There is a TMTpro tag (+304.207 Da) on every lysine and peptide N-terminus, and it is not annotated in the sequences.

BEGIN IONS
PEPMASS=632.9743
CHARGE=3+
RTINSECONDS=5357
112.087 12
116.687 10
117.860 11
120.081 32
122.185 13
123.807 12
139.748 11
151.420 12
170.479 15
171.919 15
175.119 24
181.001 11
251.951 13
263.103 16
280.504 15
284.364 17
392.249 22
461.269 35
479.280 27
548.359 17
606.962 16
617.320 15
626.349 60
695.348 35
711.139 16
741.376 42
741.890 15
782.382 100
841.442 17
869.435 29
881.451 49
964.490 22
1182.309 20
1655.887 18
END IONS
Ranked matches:
- SSFDQM[Oxidation]VSGTSFQR [almost certain]
Modified residues: oxidation on M6
Formula: C74[13C]7H126N20[15N]2O28S
Theoretical neutral mass: 1895.9008 Da
Precursor mass error: +0.1 ppm
Intensity explained: 66%
Assignments: 112.09 [imm(R-NH3)] | 120.08 [imm(F)] | 175.12 [y1] | 263.10 [int. FD] | 392.25 [b1] | 461.27 [b2-H2O] | 479.28 [b2] | 626.35 [b3] | 695.35 [y6] | 741.38 [b4] | 782.38 [y7] | 841.44 [a5] | 869.44 [b5] | 881.45 [y8] | 964.49 [y9-CH4SO]

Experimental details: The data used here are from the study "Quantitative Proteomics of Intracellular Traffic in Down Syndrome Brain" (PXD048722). Source species: Mus musculus. Sample conditions: strain: Ts65Dn x B6C3F1 offspring; material: cerebral cortex synaptic fraction; extract: Triton-insoluble synaptic fraction. Proteins were subjected to digestion with trypsin. Note that the instrument was Orbitrap Fusion.